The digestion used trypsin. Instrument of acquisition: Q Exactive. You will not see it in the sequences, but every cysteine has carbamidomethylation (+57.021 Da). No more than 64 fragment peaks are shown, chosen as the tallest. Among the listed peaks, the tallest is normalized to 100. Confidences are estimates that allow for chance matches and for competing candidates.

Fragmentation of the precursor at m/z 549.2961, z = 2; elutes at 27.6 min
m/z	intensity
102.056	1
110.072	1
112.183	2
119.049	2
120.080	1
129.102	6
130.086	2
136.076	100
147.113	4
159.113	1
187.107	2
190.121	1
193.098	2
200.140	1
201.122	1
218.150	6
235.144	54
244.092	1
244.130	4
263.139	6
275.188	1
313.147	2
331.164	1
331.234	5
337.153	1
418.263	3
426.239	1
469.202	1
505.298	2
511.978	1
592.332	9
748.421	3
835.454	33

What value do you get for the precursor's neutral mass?
Result 1096.578 Da; calc: (m/z − 1.00728) × 2.

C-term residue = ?
Lysine (K).

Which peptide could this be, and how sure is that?
YVSGVSSSLAK
Confidence: firm

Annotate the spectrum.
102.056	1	unassigned
110.072	1	unassigned
112.183	2	unassigned
119.049	2	unassigned
120.080	1	unassigned
129.102	6	y1-H2O+
130.086	2	y1-NH3+
136.076	100	imm. Y
147.113	4	y1+
159.113	1	int. VS-CO
187.107	2	int. VS
190.121	1	unassigned
193.098	2	unassigned
200.140	1	y2-H2O+
201.122	1	y2-NH3+
218.150	6	y2+
235.144	54	a2+
244.092	1	unassigned
244.130	4	int. VSG
263.139	6	b2+
275.188	1	unassigned
313.147	2	unassigned
331.164	1	int. SGVS
331.234	5	y3+
337.153	1	unassigned
418.263	3	y4+
426.239	1	unassigned
469.202	1	unassigned
505.298	2	y5+
511.978	1	unassigned
592.332	9	y6+
748.421	3	y8+
835.454	33	y9+

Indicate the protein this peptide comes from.
Tex protein (TPE_1888, S5ZP07, Treponema pedis), residues 509 to 519.

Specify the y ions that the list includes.
y1, y2, y3, y4, y5, y6, y8 and y9.

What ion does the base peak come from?
Assignment for m/z 136.076: imm. Y, i.e. the immonium ion of tyrosine.